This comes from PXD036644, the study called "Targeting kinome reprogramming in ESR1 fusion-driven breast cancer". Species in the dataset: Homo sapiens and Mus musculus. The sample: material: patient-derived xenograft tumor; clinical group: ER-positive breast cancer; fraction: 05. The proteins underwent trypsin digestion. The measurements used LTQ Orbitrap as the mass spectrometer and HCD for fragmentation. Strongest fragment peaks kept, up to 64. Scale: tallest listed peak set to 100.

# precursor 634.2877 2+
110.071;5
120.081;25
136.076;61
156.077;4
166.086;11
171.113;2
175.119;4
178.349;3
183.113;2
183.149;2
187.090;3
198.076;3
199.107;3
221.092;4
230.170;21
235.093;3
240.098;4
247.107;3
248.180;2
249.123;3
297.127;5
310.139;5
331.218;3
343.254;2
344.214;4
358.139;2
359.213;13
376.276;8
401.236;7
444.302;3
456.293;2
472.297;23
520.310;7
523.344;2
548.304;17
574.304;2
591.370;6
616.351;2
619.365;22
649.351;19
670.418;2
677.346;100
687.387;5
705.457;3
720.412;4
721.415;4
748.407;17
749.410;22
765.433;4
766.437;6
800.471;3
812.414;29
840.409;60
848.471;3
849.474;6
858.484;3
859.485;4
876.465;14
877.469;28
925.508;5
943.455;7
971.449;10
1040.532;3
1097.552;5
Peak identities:
166.086,y1
297.127,y2
344.214,b1
401.236,b2
548.304,b3
677.346,b4
840.409,b5
971.449,b6
520.310,a3
649.351,a4
812.414,a5
943.455,a6
120.081,imm(F)
136.076,imm(Y)
230.170,whole tag
Suggested sequence: [TMT6plex]-NGFEYMMF (confident, 99%)
Mods: a TMT 6/10/11-plex tag on the N-terminus
Mass error: -0.6 ppm
Share of listed intensity explained: 57%
Species: Mus musculus
Measured neutral mass: 1266.561 Da
Residues the ladder does not order: none